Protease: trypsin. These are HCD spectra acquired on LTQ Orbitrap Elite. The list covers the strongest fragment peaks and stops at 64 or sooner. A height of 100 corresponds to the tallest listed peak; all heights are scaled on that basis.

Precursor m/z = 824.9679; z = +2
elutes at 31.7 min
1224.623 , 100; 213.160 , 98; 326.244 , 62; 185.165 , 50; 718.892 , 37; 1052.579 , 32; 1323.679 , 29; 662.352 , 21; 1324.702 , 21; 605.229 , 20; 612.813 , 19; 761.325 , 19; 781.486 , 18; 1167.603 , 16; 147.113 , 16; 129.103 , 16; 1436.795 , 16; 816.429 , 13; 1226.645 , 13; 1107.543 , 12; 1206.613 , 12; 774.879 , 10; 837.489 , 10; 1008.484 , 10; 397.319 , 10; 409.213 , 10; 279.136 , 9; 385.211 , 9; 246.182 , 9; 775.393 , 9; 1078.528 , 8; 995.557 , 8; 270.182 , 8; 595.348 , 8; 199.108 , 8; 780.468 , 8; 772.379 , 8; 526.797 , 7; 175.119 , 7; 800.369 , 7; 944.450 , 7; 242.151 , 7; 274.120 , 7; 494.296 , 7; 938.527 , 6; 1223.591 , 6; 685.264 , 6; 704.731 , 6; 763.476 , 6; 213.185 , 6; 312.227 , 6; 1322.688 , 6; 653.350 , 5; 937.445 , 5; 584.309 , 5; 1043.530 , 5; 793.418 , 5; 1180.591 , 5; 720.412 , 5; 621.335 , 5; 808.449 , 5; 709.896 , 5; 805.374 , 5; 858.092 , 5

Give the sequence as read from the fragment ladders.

The neutral mass of the precursor (m/z 824.9679, 2+) is 1647.921 Da.

y fragments, read from the C-terminus, starting with one water and one proton (19.018):
y1 147.113: +128.095 = K
y2 246.182: +99.069 = V
y4 494.296: +248.114 = tentatively F + T, order unknown
y5 595.348: +101.052 = T
y6 780.468: +185.120 = K(+57.02)
y7 837.489: +57.021 = G
y8 938.527: +101.038 = T
y9 995.557: +57.030 = G
y10 1052.579: +57.022 = G
y11 1167.603: +115.024 = D
y12 1224.623: +57.020 = G
y13 1323.679: +99.056 = V
Going from the last y ion to the whole peptide (MH+): 325.25 = a gap (residues unknown)

b fragments, read from the N-terminus, starting with one proton (1.007):
b2 213.160: +212.153 = tentatively L/I + V, order unknown
b3 326.244: +113.084 = L/I

Reading, N- to C-terminus: (212.153 Da)LVGDGGTGK[Carbamidomethyl]T(248.114 Da)VK (unresolved stretches are given as masses). L stands for leucine or isoleucine, which have the same mass.

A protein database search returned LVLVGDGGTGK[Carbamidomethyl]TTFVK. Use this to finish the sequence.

LV accounts for the 212.153 gap (calc. 212.152).
TF accounts for the 248.114 gap (calc. 248.116).
Total: 1647.920 Da calculated, 1647.921 Da from the precursor.

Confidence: fairly high
Interpreted peaks: 1224.623: y12, 213.160: b2, 326.244: b3, 185.165: a2, 718.892: y14++, 1052.579: y10, 1323.679: y13, 662.352: y13++, 612.813: y12++, 1167.603: y11, 147.113: y1, 129.103: y1-H2O, 1436.795: y14, 1206.613: y12-H2O, 837.489: y7, 385.211: int LVGD, 246.182: y2, 995.557: y9, 270.182: int LVG, 595.348: y5, 780.468: y6, 526.797: y10++, 494.296: y4, 938.527: y8, 312.227: int VLV, 653.350: y13-H2O++, 584.309: y11++, 709.896: y14-H2O++